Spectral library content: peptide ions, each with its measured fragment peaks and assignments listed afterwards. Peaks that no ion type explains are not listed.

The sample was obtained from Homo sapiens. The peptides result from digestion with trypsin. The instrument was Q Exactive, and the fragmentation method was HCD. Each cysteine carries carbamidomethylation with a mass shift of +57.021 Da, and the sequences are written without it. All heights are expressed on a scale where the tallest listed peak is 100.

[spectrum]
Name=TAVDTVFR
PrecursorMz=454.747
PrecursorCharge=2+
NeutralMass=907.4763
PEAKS
112.086: 2% imm R-NH3
120.081: 28% imm F
143.118: 11% internal AV-CO
145.097: 100% a2
158.093: 4% y1-NH3
171.113: 2% internal AV
173.092: 50% b2
173.128: 2% internal TV-CO
175.119: 20% y1
187.108: 5% internal VD-CO
201.123: 2% internal TV
215.103: 5% internal VD
217.083: 2% internal DT
244.166: 2% a3
298.140: 8% internal VDT-H2O
305.161: 15% y2-NH3
316.152: 5% internal VDT
322.188: 7% y2
404.230: 2% y3-NH3
415.217: 6% internal VDTV
421.256: 6% y3
445.742: 5% precursor-H2O²⁺
522.304: 46% y4
619.322: 4% y5-H2O
620.310: 2% y5-NH3
637.330: 53% y5
718.382: 2% y6-H2O
736.397: 47% y6
807.436: 8% y7
P(correct): 99%

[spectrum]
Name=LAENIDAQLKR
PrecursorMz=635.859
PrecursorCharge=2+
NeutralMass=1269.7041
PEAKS
101.072: 6% imm Q
102.056: 18% imm E
112.087: 5% imm R-NH3
157.134: 63% a2
158.092: 5% y1-NH3
173.092: 9% internal AE-CO
175.119: 57% y1
185.129: 63% b2
200.139: 13% internal NI-CO
201.086: 15% internal AE
201.124: 11% internal ID-CO
216.098: 6% internal EN-CO
226.082: 11% internal EN-H2O
228.134: 6% internal NI
229.118: 16% internal ID
244.092: 19% internal EN
303.214: 13% y2
314.170: 14% b3
315.130: 21% internal AEN
343.162: 5% internal NID
400.220: 8% a4
416.297: 13% y3
422.257: 8% y7²⁺
428.213: 19% b4
479.278: 11% y8²⁺
534.795: 12% y9-H2O²⁺
543.798: 10% y9²⁺
579.318: 16% y10²⁺
615.393: 58% y5
730.420: 100% y6
843.505: 34% y7
957.546: 45% y8
1069.573: 13% y9-NH3
1086.592: 34% y9
1140.606: 8% y10-NH3
P(correct): 99%

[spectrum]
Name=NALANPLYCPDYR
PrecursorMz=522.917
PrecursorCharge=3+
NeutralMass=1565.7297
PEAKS
133.043: 10% imm C(cam)
136.076: 61% imm Y
158.091: 29% a2
175.119: 19% y1
186.087: 14% b2
299.170: 33% b3
338.181: 100% y2
484.252: 10% b5
533.238: 9% y4-NH3
550.262: 30% y4
581.301: 7% b6
710.291: 21% y5
873.355: 48% y6
P(correct): 99%

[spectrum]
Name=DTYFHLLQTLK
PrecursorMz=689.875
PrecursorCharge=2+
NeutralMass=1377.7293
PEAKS
101.071: 8% imm Q
110.072: 70% imm H
120.081: 21% imm F
129.102: 32% y1-H2O
130.086: 19% y1-NH3
136.076: 100% imm Y
147.113: 34% y1
189.087: 11% a2
217.082: 8% b2
251.150: 8% internal HL
362.133: 9% b3-H2O
426.765: 8% y7²⁺
602.380: 9% y5
664.267: 8% b5
715.466: 21% y6
777.346: 10% b6
852.528: 22% y7
890.434: 7% b7
P(correct): 99%